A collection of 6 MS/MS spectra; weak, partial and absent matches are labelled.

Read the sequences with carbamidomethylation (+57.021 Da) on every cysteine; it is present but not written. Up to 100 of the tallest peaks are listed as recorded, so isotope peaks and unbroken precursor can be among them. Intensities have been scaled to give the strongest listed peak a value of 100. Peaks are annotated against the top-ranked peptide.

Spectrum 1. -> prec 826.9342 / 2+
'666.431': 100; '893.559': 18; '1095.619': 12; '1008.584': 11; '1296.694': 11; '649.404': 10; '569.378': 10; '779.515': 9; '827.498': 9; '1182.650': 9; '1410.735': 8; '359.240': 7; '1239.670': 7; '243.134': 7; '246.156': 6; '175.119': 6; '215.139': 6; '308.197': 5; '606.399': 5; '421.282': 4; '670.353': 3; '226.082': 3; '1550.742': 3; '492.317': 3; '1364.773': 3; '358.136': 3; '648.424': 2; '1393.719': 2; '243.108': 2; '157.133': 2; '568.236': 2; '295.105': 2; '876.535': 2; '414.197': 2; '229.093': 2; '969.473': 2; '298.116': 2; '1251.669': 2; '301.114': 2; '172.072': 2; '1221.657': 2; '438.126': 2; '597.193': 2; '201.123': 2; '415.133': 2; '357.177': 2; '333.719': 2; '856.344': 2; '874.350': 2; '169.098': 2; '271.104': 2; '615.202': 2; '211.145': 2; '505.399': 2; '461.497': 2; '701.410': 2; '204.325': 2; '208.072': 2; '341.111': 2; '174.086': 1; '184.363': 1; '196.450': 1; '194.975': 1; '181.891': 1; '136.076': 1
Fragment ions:
- y6, 666.431
- y8, 893.559
- y10, 1095.619
- y9, 1008.584
- y13, 1296.694
- y6-NH3, 649.404
- y5, 569.378
- y7, 779.515
- y11, 1182.650
- y14, 1410.735
- y3, 359.240
- y12, 1239.670
- b2, 243.134
- y2, 246.156
- y1, 175.119
- a2, 215.139
- internal IPP, 308.197
- internal IPPI, 421.282
- internal PPIIA, 492.317
- internal ENGG, 358.136
- y14-NH3, 1393.719
- y8-NH3, 876.535
- b4, 414.197
- internal NGG, 229.093
- internal ENG, 301.114
- internal NG, 172.072
- y12-H2O, 1221.657
- b3, 357.177
- b9-H2O, 856.344
- b9, 874.350
- internal IP, 211.145
Matches:
* IENGGSSDNIPPIIAR (highly likely, 90%)
Mods: none | Molecular formula: C70H117N21O25 | Monoisotopic mass: 1651.8529 Da | Intensity explained: 78% | Residues the ladder does not order: I1-E2, P12-I13

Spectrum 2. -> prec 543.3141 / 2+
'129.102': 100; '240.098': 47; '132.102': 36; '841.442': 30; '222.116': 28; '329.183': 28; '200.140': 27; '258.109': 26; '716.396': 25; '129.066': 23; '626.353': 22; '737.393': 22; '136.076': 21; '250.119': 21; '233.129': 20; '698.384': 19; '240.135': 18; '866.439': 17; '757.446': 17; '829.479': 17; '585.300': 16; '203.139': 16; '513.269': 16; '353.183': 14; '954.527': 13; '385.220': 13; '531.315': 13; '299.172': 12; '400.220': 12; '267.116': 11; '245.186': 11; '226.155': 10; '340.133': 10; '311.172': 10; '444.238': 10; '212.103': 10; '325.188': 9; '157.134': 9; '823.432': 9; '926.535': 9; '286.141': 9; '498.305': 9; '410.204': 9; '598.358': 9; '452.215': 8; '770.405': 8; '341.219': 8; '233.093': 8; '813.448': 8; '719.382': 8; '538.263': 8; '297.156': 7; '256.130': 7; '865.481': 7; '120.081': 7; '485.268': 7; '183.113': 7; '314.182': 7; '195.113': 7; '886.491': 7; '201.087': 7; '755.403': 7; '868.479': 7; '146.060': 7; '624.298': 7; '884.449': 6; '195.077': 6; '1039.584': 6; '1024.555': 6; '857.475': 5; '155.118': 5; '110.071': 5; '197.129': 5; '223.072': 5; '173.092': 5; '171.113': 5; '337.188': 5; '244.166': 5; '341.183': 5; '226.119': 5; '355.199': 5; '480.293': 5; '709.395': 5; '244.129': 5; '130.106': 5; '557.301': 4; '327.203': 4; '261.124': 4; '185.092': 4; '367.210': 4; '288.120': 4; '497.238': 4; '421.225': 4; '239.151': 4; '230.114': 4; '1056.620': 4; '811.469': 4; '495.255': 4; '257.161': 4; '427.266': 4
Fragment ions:
- y1, 132.102
- b8, 841.442
- b3, 329.183
- b2, 200.140
- y7, 757.446
- b9, 954.527
- y2, 245.186
- b3-H2O, 311.172
- b8-H2O, 823.432
- a9, 926.535
- b7, 770.405
- a8, 813.448
- b2-NH3, 183.113
- y8, 886.491
- y8-H2O, 868.479
- b8(2+), 421.225
Matches:
* AKEPKDTALL (highly likely, 90%)
Mods: none | Molecular formula: C48H84N12O16 | Monoisotopic mass: 1084.6128 Da | Intensity explained: 20% | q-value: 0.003 | Residues the ladder does not order: A1-K2, P4-T7

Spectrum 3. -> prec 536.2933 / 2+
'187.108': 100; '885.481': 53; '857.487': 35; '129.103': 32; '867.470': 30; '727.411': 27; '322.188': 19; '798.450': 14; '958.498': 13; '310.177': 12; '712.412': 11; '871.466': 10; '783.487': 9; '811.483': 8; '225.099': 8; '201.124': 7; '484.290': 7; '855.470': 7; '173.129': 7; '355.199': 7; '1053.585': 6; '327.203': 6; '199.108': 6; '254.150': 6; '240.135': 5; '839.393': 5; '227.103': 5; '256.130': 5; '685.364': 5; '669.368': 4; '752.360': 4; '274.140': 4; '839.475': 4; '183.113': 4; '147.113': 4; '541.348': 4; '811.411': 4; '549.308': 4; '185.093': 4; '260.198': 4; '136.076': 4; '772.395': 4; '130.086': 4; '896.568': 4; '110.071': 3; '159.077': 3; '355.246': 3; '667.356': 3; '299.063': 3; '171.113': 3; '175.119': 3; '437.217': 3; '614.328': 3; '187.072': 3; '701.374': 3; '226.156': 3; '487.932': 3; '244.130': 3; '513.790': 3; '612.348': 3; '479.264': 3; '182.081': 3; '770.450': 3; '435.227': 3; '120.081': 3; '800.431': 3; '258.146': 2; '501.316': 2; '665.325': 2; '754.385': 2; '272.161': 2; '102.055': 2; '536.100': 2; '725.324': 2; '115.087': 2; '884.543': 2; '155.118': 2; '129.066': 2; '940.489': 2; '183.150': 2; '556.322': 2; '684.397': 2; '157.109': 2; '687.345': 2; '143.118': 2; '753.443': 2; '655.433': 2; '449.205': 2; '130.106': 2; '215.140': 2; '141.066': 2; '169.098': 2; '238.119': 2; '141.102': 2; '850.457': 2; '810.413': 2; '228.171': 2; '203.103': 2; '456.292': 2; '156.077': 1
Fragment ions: -
Matches: unidentified

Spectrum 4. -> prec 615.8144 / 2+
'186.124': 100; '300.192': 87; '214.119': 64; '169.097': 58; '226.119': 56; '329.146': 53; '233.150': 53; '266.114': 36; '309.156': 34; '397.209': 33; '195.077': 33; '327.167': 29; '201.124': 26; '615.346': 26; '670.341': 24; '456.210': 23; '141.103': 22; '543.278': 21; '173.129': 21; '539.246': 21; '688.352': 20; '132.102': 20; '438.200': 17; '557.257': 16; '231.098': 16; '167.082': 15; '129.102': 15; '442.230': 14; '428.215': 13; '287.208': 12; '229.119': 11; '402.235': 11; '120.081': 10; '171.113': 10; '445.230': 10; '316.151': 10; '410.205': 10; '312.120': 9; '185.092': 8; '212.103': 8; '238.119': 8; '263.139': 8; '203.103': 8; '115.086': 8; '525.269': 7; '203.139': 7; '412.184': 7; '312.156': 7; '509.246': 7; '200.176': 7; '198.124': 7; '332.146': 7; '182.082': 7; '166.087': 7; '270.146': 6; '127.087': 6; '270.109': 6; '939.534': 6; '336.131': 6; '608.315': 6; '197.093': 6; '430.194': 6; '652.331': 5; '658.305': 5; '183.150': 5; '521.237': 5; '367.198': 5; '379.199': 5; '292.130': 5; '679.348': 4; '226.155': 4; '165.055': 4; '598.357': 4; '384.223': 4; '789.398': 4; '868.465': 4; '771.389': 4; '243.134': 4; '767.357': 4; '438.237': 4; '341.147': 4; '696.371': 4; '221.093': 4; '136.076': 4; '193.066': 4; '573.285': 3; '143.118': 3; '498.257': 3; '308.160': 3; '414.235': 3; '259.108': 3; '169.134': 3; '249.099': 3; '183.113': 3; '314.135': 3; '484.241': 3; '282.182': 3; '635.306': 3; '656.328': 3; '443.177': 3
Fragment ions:
- a2, 186.124
- b2, 214.119
- b3, 329.146
- y2, 233.150
- internal TPQ-H2O, 309.156
- internal TPQ, 327.167
- y6-H2O, 670.341
- internal PQTE, 456.210
- b5, 543.278
- y6, 688.352
- y1, 132.102
- internal PQTET, 557.257
- b4, 442.230
- internal TPQT, 428.215
- y4-H2O, 445.230
- b3-NH3, 312.120
- b5-H2O, 525.269
- internal TET, 332.146
- b2-NH3, 197.093
- y7, 789.398
- y7-H2O, 771.389
- y5-H2O, 573.285
- a4, 414.235
- internal TET-H2O, 314.135
Matches:
* NVDITPQTETL (highly likely, 95%)
Mods: none | Molecular formula: C52H87N13O21 | Monoisotopic mass: 1229.6139 Da | Intensity explained: 40% | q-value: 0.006 | Residues the ladder does not order: N1-V2, P6-E9

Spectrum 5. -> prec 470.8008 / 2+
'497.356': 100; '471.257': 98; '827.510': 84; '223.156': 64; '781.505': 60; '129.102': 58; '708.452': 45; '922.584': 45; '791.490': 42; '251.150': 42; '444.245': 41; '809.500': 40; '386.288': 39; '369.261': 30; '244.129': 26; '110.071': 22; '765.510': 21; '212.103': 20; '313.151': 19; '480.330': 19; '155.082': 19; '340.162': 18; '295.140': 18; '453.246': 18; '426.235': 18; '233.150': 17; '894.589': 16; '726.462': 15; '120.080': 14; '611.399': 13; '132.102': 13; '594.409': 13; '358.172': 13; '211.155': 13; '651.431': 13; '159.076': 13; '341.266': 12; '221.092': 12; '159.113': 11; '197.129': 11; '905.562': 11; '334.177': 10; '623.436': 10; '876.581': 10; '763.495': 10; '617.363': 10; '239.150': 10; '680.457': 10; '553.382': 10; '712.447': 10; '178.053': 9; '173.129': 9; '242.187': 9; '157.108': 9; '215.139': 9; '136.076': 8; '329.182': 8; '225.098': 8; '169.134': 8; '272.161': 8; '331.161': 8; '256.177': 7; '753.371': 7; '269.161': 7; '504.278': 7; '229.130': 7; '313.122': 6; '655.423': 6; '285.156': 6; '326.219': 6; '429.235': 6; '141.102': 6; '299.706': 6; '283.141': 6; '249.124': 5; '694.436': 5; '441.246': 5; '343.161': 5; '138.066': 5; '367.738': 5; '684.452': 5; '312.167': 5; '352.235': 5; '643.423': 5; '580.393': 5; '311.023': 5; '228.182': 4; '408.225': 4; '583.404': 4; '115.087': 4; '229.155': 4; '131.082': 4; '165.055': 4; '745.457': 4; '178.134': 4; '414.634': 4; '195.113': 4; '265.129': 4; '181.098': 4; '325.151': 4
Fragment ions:
- b4, 497.356
- a8, 781.505
- b7, 708.452
- b8-H2O, 791.490
- y5, 444.245
- b8, 809.500
- b3, 369.261
- internal PGG, 212.103
- internal PGGT, 313.151
- b4-NH3, 480.330
- y5-H2O, 426.235
- y2, 233.150
- y1, 132.102
- b5, 594.409
- b6, 651.431
- a3, 341.266
- a6, 623.436
- b2-NH3, 239.150
- a7, 680.457
- y2-H2O, 215.139
- y4-H2O, 329.182
- y3-H2O, 272.161
- b2, 256.177
- b6(2+), 326.219
- b3-NH3, 352.235
- a2, 228.182
Matches:
* RVLKPGGTL (almost certain, 98%)
Mods: none | Molecular formula: C42H77N13O11 | Monoisotopic mass: 939.5866 Da | Intensity explained: 36% | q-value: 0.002 | Residues the ladder does not order: R1-V2

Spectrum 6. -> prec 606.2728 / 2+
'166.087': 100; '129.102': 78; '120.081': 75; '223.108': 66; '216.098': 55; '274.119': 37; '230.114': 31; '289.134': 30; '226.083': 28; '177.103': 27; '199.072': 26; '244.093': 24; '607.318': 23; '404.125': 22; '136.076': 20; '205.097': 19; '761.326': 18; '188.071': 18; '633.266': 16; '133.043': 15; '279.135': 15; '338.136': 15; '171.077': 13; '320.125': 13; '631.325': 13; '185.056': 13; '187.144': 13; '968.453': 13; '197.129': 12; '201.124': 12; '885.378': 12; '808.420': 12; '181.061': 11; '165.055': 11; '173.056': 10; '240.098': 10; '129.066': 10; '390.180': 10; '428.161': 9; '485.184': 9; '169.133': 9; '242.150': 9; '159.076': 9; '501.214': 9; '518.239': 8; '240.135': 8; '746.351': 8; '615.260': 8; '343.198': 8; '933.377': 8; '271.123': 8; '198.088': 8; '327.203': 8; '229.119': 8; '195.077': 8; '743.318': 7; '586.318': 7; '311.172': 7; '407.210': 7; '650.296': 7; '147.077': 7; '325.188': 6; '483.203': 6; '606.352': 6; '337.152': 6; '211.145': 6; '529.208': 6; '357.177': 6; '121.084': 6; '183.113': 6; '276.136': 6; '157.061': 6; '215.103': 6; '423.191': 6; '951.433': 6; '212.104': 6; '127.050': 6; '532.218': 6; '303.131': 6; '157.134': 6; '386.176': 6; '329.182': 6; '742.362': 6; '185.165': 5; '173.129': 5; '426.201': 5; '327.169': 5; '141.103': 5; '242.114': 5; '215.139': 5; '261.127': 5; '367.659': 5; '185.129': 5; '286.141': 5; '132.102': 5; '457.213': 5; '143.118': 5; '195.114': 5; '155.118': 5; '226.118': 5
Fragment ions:
- y1, 166.087
- imm F, 120.081
- y2, 223.108
- a2, 216.098
- b2-H2O, 226.083
- b2, 244.093
- b3, 404.125
- y2-H2O, 205.097
- b6, 761.326
- b5, 633.266
- imm C(cam), 133.043
- y3, 338.136
- y3-H2O, 320.125
- y8, 968.453
- y7, 808.420
- internal CKT, 390.180
- internal CKTQ, 518.239
- b5-H2O, 615.260
- internal TQI, 343.198
- b6-H2O, 743.318
- internal TQI-H2O, 325.188
- internal QID, 357.177
- imm F+i, 121.084
- y8-NH3, 951.433
- b4, 532.218
- internal IDG, 286.141
Matches:
* NECKTQIDGF (almost certain, 99%)
Mods: only the fixed ones | Molecular formula: C50H78N14O19S | Monoisotopic mass: 1210.5288 Da | Intensity explained: 42% | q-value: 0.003 | Residues the ladder does not order: N1-E2

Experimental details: The sample was obtained from Caenorhabditis elegans. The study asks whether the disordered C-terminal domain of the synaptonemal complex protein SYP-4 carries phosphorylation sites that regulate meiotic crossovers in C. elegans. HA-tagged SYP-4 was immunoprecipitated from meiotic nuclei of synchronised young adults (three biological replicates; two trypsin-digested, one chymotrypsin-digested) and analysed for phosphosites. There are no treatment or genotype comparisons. Digested with chymotrypsin.